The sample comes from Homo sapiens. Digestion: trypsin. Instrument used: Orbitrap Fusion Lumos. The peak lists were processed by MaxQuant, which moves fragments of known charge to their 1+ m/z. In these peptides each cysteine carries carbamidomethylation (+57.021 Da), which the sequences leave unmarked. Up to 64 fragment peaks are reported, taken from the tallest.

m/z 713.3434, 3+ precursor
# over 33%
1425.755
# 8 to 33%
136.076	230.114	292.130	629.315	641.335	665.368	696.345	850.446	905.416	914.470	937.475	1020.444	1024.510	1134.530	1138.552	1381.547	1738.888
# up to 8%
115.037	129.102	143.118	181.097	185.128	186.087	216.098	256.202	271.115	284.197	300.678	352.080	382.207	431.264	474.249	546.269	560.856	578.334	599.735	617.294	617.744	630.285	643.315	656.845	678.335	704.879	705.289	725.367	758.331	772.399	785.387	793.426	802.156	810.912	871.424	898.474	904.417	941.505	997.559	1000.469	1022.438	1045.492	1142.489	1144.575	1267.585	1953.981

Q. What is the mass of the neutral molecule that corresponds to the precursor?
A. Subtract 1.00728 from the m/z and multiply the result by 3: 2137.008 Da.

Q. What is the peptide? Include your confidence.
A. TQSQQGLQENSSGQSFFVR[Label:13C(6)15N(4)]
Chance of being right: 99%

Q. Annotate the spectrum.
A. 185.128 y1; 230.114 b2; 284.197 y2; 431.264 y3; 578.334 y4; 630.285 b6; 665.368 y5; 725.367 b7-H2O; 793.426 y6; 850.446 y7; 871.424 b8; 937.475 y8; 1000.469 b9; 1024.510 y9; 1138.552 y10; 1267.585 y11

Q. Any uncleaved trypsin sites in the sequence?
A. No missed cleavages.

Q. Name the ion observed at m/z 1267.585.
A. The peak at m/z 1267.585 comes from y11, that is, the last 11 residues (ENSSGQSFFVR), charge 1+.